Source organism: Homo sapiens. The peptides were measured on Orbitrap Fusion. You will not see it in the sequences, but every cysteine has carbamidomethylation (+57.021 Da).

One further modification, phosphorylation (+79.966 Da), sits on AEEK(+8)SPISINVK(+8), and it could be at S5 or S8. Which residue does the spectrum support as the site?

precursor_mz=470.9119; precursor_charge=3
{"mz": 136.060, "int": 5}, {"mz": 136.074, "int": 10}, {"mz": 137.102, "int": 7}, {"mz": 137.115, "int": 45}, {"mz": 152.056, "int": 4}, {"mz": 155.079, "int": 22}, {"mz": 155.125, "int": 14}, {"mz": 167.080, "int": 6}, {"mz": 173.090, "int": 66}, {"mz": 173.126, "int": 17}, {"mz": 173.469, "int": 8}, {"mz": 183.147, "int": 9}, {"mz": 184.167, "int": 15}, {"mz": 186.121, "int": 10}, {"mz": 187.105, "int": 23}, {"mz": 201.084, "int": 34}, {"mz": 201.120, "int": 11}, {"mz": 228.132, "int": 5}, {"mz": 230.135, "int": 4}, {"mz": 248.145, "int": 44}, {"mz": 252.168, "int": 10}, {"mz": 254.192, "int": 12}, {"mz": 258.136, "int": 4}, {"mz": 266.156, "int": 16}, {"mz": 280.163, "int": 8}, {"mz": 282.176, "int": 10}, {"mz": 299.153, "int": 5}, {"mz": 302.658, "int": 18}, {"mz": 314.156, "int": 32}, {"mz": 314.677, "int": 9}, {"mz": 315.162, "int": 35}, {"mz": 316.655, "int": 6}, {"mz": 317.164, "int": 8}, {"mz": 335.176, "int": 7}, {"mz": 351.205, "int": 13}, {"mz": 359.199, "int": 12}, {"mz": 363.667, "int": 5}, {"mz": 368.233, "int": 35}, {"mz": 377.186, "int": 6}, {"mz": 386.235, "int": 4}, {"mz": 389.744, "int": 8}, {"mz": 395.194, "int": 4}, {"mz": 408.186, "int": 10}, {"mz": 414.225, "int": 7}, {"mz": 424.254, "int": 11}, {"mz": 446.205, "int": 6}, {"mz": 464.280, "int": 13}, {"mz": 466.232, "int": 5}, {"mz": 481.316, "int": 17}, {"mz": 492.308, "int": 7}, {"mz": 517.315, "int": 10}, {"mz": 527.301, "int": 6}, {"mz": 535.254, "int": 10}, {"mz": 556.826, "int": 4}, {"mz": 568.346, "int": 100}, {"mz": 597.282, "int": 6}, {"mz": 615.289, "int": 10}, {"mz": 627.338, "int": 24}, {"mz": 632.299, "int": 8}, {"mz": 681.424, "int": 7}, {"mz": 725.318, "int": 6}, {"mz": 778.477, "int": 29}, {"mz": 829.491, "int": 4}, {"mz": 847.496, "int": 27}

On the basis of y7++ at 389.744, y5+ at 568.346 and y7+ at 778.477, the site that fits is S5, not S8. Site = S5; peptide = AEEK(+8)S(ph)PISINVK(+8).

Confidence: 0.99
Assignments: y1+ at 155.13, y2+ at 254.19, y3+ at 368.23, y4+ at 481.32, y5+ at 568.35, y6+ at 681.42, y7+ at 778.48, y7++ at 389.74, b2+ at 201.08, b4+ at 466.23, y1-H2O+ at 137.12, y3-NH3+ at 351.21, y8-H3PO4+ at 847.50, y8-H3PO4++ at 424.25, y9-H3PO4++ at 492.31, y10-H3PO4++ at 556.83, b5-H3PO4+ at 535.25, b6-H3PO4+ at 632.30, b6-H3PO4++ at 316.66, a2+ at 173.09, internal IS-CO at 173.13, internal IS at 201.12, internal IN at 228.13, internal EK(+8)-H2O at 248.15, internal EK(+8) at 266.16, internal SIN at 315.16, internal EEK(+8)-H2O at 377.19, internal EEK(+8) at 395.19, internal SINV at 414.23